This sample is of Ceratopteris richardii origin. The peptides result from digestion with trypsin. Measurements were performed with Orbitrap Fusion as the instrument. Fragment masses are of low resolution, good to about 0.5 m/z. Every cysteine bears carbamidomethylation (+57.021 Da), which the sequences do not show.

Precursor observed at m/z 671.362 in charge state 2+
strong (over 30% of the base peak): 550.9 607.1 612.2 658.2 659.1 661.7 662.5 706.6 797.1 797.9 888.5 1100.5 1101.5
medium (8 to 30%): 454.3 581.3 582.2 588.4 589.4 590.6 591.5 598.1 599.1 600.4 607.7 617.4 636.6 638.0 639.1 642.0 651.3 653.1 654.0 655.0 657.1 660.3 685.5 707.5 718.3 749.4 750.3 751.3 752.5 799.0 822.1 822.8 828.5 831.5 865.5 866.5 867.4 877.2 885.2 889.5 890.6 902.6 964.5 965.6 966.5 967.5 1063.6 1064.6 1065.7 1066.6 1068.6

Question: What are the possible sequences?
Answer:
- KLPDGLWEEVR: secure

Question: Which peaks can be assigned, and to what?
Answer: 1100.5: y9, 662.5: precursor-H2O²⁺, 550.9: y9²⁺, 1101.5: y9 iso1, 888.5: y7, 718.3: y5, 1068.6: b9, 454.3: b4, 889.5: y7 iso1, 831.5: y6

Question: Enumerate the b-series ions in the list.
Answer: b4 and b9.

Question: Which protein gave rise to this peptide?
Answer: Pyruvate, phosphate dikinase (KP509_21G000900, A0A8T2S8S2), residues 142 to 152.

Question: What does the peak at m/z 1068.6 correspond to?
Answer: m/z 1068.6 is b9: the first 9 residues (KLPDGLWEE), charge 1+.